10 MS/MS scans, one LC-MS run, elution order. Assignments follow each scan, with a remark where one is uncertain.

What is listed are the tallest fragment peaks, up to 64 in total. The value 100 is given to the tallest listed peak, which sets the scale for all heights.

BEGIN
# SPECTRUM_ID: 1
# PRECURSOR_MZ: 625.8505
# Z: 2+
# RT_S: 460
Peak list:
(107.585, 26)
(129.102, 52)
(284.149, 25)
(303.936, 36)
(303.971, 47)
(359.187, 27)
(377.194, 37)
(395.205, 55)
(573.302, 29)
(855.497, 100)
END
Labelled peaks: 855.50 -> y8 | 395.21 -> b3 +KEH | 129.10 -> y1-H2O | 377.19 -> b3-H2O
Proposed peptide: KEHPGPSEKLK with an M+1 precursor
Match confidence: 60%
Alternatives: none close
Precursor neutral mass: 1249.686 Da (M+1 peak)

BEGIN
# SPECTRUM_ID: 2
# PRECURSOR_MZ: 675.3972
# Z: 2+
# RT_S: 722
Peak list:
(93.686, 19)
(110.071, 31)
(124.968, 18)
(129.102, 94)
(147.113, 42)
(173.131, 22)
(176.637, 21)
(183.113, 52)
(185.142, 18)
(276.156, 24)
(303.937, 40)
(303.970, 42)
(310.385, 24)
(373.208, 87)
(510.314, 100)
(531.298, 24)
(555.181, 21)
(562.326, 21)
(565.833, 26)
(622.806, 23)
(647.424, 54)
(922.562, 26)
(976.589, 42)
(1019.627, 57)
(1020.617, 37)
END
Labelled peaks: 147.11 -> y1 +K | 276.16 -> y2 +E | 373.21 -> y3 +P | 1019.63 -> y9 | 510.31 -> y9^2 | 976.59 -> b9 | 129.10 -> y1-H2O | 565.83 -> y10-H2O^2 | 183.11 -> b2-H2O | 173.13 -> a2 | 647.42 -> internal-PPKKPV
Proposed peptide: VTEPPKKPVPEK with an M+1 precursor
Match confidence: 90%
Alternatives: none close
Chemical formula: C62H105N15O18; Intensity explained: 62%; Protein match: Titin (Ttn, A2ASS6); Precursor neutral mass: 1348.780 Da (M+1 peak)

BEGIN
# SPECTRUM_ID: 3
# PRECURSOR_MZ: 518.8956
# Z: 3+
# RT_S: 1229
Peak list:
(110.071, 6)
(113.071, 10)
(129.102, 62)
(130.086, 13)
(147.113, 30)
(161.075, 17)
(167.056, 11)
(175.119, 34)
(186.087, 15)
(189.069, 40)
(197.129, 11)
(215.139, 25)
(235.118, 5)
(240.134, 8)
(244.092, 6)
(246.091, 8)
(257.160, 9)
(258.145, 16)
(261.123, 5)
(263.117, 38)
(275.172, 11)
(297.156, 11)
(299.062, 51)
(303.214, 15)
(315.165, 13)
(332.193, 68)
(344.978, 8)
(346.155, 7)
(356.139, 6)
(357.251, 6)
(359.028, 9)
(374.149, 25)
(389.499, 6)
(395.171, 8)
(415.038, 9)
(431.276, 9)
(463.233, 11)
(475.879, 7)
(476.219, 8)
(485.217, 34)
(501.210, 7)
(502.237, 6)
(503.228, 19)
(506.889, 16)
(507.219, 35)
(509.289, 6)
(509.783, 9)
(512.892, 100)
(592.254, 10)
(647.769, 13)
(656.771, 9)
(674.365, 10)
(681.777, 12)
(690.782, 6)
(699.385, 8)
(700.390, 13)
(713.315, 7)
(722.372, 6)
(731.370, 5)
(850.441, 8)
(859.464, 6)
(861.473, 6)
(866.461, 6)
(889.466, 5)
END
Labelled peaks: 175.12 -> y1 +R | 303.21 -> y2 +K | 431.28 -> y3 +Q | 674.37 -> y5 +NE | 592.25 -> y9^2 | 395.17 -> y9^3 | 656.77 -> y10^2 +E | 713.32 -> y11^2 +L | 475.88 -> y11^3 | 690.78 -> b11^2 | 647.77 -> y10-H2O^2 | 681.78 -> b11-H2O^2 | 215.14 -> a2 | 512.89 -> precursor-H2O^3
Proposed peptide: ELENEVENEQKR and a calcium ion in place of two protons (+37.947 Da), position not fixed by the fragments
Match confidence: 90%
Alternatives: none close
Precursor neutral mass: 1553.665 Da

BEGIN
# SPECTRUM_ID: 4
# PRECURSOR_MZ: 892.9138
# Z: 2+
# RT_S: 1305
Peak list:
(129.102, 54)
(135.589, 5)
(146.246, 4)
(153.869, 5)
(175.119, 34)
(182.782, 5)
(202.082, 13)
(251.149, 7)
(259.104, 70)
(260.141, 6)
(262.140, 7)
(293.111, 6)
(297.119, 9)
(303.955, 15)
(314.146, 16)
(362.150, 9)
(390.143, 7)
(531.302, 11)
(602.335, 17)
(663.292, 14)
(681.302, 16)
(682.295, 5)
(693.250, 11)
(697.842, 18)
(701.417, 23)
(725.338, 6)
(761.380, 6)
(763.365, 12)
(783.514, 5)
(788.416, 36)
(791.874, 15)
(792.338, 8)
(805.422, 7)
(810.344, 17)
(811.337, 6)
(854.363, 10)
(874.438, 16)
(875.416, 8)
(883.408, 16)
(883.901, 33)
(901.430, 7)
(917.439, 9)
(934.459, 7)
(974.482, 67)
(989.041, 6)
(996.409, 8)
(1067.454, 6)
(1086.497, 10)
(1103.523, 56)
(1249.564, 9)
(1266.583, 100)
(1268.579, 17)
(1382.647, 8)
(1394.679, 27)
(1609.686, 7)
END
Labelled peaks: 175.12 -> y1 +R | 531.30 -> y4 +NNK | 602.34 -> y5 +A | 788.42 -> y6 +W | 974.48 -> y8 +GE | 1103.52 -> y9 +E | 1266.58 -> y10 +Y | 1394.68 -> y11 +K | 697.84 -> y11^2 | 763.37 -> y12^2 +M | 791.87 -> y13^2 +G | 202.08 -> b2 +SN | 259.10 -> b3 +G | 390.14 -> b4 +M | 681.30 -> b6 +KY | 810.34 -> b7 +E | 996.41 -> b9 +GE | 1086.50 -> y9-NH3 | 1249.56 -> y10-NH3 | 663.29 -> b6-H2O | 792.34 -> b7-H2O | 362.15 -> a4 | 883.41 -> precursor-H2O^2 | 883.90 -> precursor-NH3^2 | 260.14 -> internal-MK | 293.11 -> internal-YE
Proposed peptide: SNGMKYEGEWANNKR with an M+1 precursor
Match confidence: 99%
Alternatives: none close
Chemical formula: C75H114N24O25S; Intensity explained: 68%; Protein match: Junctophilin-1 (Jph1, Q9ET80); Precursor neutral mass: 1783.813 Da (M+1 peak)

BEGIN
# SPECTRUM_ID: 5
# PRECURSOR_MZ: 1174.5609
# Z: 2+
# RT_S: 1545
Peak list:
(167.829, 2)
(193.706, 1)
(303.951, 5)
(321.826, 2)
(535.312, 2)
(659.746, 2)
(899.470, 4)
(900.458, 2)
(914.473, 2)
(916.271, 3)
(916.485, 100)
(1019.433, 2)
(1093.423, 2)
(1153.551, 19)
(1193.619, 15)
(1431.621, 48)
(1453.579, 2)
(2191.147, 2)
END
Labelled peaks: -
Proposed peptide: unknown
Precursor neutral mass: 2347.107 Da

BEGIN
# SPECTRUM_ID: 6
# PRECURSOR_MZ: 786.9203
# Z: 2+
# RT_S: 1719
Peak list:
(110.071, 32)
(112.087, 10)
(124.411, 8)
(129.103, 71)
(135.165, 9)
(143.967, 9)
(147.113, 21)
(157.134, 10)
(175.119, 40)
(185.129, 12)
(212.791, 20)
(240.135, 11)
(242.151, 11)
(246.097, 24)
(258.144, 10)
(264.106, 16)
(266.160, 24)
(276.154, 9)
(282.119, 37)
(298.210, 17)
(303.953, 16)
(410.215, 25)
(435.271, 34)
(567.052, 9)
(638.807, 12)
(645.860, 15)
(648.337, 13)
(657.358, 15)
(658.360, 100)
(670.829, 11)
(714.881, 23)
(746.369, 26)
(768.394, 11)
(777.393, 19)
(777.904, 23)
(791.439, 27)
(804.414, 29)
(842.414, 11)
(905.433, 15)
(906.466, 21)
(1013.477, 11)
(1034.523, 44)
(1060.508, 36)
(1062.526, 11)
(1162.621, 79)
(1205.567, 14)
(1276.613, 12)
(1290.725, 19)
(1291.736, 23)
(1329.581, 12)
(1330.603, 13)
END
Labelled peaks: 175.12 -> y1 +R | 435.27 -> y3 +LF | 791.44 -> y6 +LQD | 906.47 -> y7 +D | 1034.52 -> y8 +Q | 1162.62 -> y9 +K | 1290.73 -> y10 +K | 645.86 -> y10^2 | 282.12 -> b3 +GSH | 410.22 -> b4 +K | 264.11 -> b3-H2O | 777.90 -> precursor-NH3^2 | 110.07 -> immonium H | 112.09 -> immonium R-NH3 | 1291.74 -> y10+i
Proposed peptide: GSHKKQDLQDLFR with an M+1 precursor
Match confidence: 99%
Alternatives: none close
Chemical formula: C68H110N22O21; Intensity explained: 39%; Protein match: Carnitine O-palmitoyltransferase 1, muscle isoform (Cpt1b, Q924X2); Precursor neutral mass: 1571.826 Da (M+1 peak)

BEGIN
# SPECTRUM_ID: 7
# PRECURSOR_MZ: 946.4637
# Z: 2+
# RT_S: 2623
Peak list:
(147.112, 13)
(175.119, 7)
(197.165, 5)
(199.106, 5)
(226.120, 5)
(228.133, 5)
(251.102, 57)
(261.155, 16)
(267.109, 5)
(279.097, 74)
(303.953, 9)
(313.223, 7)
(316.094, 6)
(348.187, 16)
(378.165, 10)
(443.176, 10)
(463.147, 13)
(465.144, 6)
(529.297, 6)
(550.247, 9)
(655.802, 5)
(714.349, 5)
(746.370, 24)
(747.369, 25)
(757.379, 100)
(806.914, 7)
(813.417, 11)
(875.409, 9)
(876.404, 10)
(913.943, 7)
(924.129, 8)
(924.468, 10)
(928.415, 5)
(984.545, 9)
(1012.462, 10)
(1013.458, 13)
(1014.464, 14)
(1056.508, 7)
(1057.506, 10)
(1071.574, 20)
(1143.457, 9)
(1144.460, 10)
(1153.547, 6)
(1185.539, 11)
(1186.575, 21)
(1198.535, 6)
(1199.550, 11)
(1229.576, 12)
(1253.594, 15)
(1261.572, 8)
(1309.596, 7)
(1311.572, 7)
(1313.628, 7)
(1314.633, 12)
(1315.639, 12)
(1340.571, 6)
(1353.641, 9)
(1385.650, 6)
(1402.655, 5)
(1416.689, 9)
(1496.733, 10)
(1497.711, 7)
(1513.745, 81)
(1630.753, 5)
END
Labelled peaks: 147.11 -> y1 +K | 261.16 -> y2 +N | 984.55 -> y8 | 1071.57 -> y9 +S | 1315.64 -> y11 +ED | 1416.69 -> y12 +T | 1513.75 -> y13 +P | 757.38 -> y13^2 | 806.91 -> y14^2 +V | 279.10 -> b2 +DY | 378.17 -> b3 +V | 1402.66 -> b12 | 1630.75 -> b14 +VE | 251.10 -> a2 | 199.11 -> internal-PT | 443.18 -> internal-PTED
Proposed peptide: DYVPTEDSPRLEVENK with an M+1 precursor
Match confidence: 99%
Alternatives: none close
Chemical formula: C81H127N21O31; Intensity explained: 49%; Protein match: Myomesin-1 (Myom1, Q62234); Precursor neutral mass: 1890.913 Da (M+1 peak)

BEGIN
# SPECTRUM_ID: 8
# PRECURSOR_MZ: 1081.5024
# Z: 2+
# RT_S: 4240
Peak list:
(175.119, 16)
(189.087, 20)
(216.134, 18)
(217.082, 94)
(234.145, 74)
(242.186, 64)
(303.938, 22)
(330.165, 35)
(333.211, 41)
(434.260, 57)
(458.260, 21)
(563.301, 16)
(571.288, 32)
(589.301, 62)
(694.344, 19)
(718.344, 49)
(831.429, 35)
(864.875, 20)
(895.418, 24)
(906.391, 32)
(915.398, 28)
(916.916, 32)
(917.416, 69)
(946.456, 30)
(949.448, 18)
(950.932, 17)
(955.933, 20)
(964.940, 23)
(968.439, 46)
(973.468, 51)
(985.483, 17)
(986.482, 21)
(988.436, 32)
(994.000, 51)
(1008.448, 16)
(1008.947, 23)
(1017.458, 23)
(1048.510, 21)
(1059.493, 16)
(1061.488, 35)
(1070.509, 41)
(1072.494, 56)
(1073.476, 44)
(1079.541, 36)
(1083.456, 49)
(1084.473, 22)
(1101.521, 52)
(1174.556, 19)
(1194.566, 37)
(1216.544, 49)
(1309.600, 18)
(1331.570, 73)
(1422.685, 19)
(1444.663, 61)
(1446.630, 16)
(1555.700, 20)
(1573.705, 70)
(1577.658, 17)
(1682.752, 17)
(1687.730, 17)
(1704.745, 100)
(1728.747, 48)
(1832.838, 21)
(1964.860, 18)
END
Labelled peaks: -
Proposed peptide: unknown
Precursor neutral mass: 2160.990 Da

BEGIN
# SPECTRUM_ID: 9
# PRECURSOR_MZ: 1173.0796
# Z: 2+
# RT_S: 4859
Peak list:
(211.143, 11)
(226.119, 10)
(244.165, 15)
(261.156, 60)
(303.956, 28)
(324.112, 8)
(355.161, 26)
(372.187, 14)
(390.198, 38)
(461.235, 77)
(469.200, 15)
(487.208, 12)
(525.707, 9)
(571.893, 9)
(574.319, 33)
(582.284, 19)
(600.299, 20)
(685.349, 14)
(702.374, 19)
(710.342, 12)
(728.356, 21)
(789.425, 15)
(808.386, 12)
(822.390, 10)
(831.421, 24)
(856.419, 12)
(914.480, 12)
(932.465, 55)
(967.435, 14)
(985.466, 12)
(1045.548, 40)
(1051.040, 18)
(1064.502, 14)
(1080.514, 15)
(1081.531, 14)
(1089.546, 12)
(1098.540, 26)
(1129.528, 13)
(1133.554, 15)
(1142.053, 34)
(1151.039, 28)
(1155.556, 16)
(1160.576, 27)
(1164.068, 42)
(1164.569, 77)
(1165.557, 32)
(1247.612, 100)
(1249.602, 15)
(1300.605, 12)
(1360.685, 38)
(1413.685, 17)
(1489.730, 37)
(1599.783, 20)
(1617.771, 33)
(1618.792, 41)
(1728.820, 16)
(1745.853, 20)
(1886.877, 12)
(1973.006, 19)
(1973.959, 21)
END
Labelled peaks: 261.16 -> y3 +GGK | 390.20 -> y4 +E | 461.24 -> y5 +A | 574.32 -> y6 +I | 702.37 -> y7 +Q | 831.42 -> y8 +E | 932.47 -> y9 +T | 1045.55 -> y10 +L | 1160.58 -> y11 +D | 1247.61 -> y12 +S | 1360.69 -> y13 +I | 1489.73 -> y14 +E | 1745.85 -> y16 +QQ | 1051.04 -> y19^2 +KNL | 487.21 -> b4 | 600.30 -> b5 +L | 728.36 -> b6 +Q | 856.42 -> b7 +Q | 985.47 -> b8 +E | 1098.54 -> b9 +I | 1300.61 -> b11 +SD | 1413.69 -> b12 +L | 822.39 -> b14^2 +TE | 372.19 -> y4-H2O | 685.35 -> y7-NH3 | 1599.78 -> y15-H2O | 1728.82 -> y16-NH3 | 355.16 -> b3-H2O | 469.20 -> b4-H2O | 582.28 -> b5-H2O | 710.34 -> b6-H2O | 967.44 -> b8-H2O | 1164.07 -> precursor-H2O^2 | 1164.57 -> precursor-NH3^2
Proposed peptide: EN[Deamidated]KNLQQEISDLTEQIAEGGK
Match confidence: 95%
Alternatives: none close
Chemical formula: C97H161N27O40; Intensity explained: 68%; Precursor neutral mass: 2344.145 Da

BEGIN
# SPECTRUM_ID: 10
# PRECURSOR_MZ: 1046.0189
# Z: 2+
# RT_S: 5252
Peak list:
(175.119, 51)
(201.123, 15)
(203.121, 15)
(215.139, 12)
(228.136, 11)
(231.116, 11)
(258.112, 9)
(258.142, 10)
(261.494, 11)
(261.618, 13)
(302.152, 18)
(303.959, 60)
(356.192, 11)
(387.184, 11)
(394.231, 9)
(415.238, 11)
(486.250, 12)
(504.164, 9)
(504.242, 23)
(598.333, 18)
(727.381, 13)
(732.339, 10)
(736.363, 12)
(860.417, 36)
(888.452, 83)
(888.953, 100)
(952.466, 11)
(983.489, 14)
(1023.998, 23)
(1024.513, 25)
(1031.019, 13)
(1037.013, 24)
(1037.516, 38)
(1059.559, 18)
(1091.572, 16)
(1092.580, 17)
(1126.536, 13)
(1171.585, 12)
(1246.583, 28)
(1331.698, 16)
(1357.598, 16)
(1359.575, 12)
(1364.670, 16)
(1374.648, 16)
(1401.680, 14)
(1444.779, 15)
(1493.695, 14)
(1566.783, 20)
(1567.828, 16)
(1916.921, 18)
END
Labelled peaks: 175.12 -> y1 +R | 598.33 -> y4 +YLF | 727.38 -> y5 +E | 888.45 -> y15^2 | 201.12 -> b2 +SL | 387.18 -> b4 +DA | 486.25 -> b5 +V | 1364.67 -> b13 | 1493.70 -> b14 +E | 1916.92 -> b17 +YLF | 1374.65 -> y11-NH3 | 1037.01 -> precursor-H2O^2 | 1037.52 -> precursor-NH3^2 | 888.95 -> y15^2+i
Proposed peptide: SLDAVITNLTQGEEYLFR with a sodium ion in place of a proton (+21.982 Da); the site is not settled
Match confidence: 20%
Alternatives: AELQRAM[Oxidation]SKANSEVAQWR (15%)
Another sequence also explains some of the peaks.
Precursor neutral mass: 2090.023 Da

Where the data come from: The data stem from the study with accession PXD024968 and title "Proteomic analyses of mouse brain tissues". organism=Mus musculus. Proteins were proteolysed with trypsin. Spectra were recorded on Q Exactive HF using HCD fragmentation.